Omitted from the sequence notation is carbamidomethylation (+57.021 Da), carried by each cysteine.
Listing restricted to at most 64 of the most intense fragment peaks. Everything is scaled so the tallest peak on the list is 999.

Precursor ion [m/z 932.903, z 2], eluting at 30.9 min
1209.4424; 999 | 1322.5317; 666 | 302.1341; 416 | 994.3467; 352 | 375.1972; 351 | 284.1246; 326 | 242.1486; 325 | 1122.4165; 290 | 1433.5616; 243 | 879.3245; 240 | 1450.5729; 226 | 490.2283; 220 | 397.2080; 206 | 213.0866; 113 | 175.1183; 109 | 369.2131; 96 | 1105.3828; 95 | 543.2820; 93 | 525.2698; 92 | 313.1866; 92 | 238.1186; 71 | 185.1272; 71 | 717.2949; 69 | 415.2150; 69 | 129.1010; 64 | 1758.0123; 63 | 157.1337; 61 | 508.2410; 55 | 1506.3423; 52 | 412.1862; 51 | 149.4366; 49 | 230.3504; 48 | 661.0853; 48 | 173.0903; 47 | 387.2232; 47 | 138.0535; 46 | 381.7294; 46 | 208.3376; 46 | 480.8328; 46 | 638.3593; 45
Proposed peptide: ETALQLSQDCNDDAER
Chance of being right: 0.99
Alternatives: none
Calculated mass: 1863.7905 Da | Share of listed intensity explained: 88% | Bonds covered: 10 of 15 | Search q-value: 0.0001 | Source protein: MIF4G-like type 2 domain-containing protein (TGGT1_249610, S7WG84) | Measured neutral mass: 1863.791 Da | Order taken from the database: E1-A3, C10-D12, A14-E15
Interpreted peaks:
1209.4424; 999 (y(10)) | 1322.5317; 666 (y(11)) | 302.1341; 416 (b(3)) | 994.3467; 352 (y(8)) | 375.1972; 351 (y(3)) | 284.1246; 326 (b(3)-H2O) | 242.1486; 325 (int LQ) | 1122.4165; 290 (y(9)) | 1433.5616; 243 (y(12)-NH3) | 879.3245; 240 (y(7)) | 1450.5729; 226 (y(12)) | 490.2283; 220 (y(4)) | 397.2080; 206 (b(4)-H2O) | 213.0866; 113 (b(2)-H2O) | 175.1183; 109 (y(1)) | 369.2131; 96 (n/a) | 1105.3828; 95 (y(9)-NH3) | 543.2820; 93 (b(5)) | 525.2698; 92 (b(5)-H2O) | 313.1866; 92 (int ALQ) | 238.1186; 71 (n/a) | 185.1272; 71 (int AL) | 717.2949; 69 (y(12)-NH3++) | 415.2150; 69 (b(4)) | 129.1010; 64 (n/a) | 1758.0123; 63 (n/a) | 157.1337; 61 (int AL-CO) | 508.2410; 55 (n/a) | 1506.3423; 52 (n/a) | 412.1862; 51 (n/a) | 149.4366; 49 (n/a) | 230.3504; 48 (n/a) | 661.0853; 48 (n/a) | 173.0903; 47 (int TA) | 387.2232; 47 (a(4)) | 138.0535; 46 (n/a) | 381.7294; 46 (n/a) | 208.3376; 46 (n/a) | 480.8328; 46 (n/a) | 638.3593; 45 (b(6)-H2O)

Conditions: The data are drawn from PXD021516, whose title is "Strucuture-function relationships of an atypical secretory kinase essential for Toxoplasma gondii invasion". The biological material was derived from Toxoplasma gondii GT1. The proteins had been digested by trypsin. Recorded on Q Exactive Plus.